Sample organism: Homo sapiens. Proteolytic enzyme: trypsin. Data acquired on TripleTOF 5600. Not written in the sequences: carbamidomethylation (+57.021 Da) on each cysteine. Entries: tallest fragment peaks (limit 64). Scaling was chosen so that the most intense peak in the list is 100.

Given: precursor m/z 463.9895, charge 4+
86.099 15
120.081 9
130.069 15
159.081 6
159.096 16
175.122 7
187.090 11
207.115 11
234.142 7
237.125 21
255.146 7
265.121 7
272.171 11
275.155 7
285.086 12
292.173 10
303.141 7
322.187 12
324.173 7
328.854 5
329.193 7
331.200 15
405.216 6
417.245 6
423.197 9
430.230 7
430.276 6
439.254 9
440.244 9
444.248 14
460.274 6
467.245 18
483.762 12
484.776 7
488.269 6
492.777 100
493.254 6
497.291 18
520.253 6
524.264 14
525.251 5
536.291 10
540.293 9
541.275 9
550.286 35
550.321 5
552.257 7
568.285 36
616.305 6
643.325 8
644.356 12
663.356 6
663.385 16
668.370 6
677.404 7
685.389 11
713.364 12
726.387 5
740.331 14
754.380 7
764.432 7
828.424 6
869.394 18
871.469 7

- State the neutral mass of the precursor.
  1851.929 Da [(m/z − 1.00728) × 4].

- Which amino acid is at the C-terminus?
  R, arginine.

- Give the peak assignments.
  m/z 492.777: y8^2
m/z 568.285: b4
m/z 550.286: y9^2
m/z 869.394: b6
m/z 497.291: y4
m/z 467.245: b3
m/z 159.096: immonium W
m/z 444.248: y7^2
m/z 644.356: y5
m/z 483.762: y8-H2O^2
m/z 272.171: y2
m/z 292.173: a2
m/z 120.081: immonium F
m/z 541.275: y9-H2O^2
m/z 439.254: a3
m/z 540.293: a4
m/z 643.325: y10^2
m/z 754.380: b5
m/z 175.122: y1
m/z 303.141: b2-NH3
m/z 255.146: y2-NH3
m/z 328.854: y8^3

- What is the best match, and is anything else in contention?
  1) RYFTWDPSRFPQPR 0.99

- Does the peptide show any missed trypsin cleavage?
  2, C-terminal to R1 and R9.

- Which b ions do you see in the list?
  b3, b4, b5 and b6.

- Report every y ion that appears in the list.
  y1, y2, y4, y5, y7, y8, y9 and y10.

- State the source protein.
  Neutral alpha-glucosidase AB (GANAB, Q14697), residues 437 to 450.